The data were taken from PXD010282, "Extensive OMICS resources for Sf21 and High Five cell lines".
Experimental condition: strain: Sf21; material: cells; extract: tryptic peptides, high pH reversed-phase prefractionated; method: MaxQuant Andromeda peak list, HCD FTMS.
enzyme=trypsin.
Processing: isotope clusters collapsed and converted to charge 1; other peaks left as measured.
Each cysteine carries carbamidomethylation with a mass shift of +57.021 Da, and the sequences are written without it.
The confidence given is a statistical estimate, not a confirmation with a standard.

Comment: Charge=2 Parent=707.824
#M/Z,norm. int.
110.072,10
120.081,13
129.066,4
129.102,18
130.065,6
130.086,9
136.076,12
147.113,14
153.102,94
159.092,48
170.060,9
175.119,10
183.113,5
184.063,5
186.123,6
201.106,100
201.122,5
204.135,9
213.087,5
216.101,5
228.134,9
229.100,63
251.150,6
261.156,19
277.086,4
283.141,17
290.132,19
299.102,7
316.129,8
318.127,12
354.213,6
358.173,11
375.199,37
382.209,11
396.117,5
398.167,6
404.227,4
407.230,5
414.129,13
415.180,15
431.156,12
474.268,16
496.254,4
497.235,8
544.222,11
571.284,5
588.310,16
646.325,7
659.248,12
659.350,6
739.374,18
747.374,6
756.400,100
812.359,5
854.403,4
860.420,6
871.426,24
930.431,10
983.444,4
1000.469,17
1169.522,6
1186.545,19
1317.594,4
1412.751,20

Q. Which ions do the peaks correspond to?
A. y1 +K = 147.113, y2 +G = 204.135, y3 +G = 261.156, y4 +N = 375.199, y5 +V = 474.268, y6 +N = 588.310, y7 +A = 659.350, y8 +P = 756.400, y9 +D = 871.426, y10 +E = 1000.469, y11 +W = 1186.545, y12 +M = 1317.594, b2 +PM = 229.100, b3 +W = 415.180, b4 +E = 544.222, b5 +D = 659.248, y1-H2O = 129.102, y1-NH3 = 130.086, y2-H2O = 186.123, y4-NH3 = 358.173, y6-NH3 = 571.284, y8-NH3 = 739.374, y9-NH3 = 854.403, y10-NH3 = 983.444, y11-NH3 = 1169.522, a2 = 201.106, int. DP = 213.087, int. PAN = 283.141, int. MW-CO = 290.132, int. WE = 316.129, int. MW = 318.127, int. PANV = 382.209, int. DPAN = 398.167, int. WED = 431.156, int. PANVN = 496.254, immonium W = 159.092

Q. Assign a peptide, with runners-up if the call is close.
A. PMWEDPANVNGGK - confident

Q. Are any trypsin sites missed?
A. No missed cleavages.

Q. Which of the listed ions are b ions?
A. b2, b3, b4 and b5.

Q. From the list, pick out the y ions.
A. y1, y2, y3, y4, y5, y6, y7, y8, y9, y10, y11 and y12.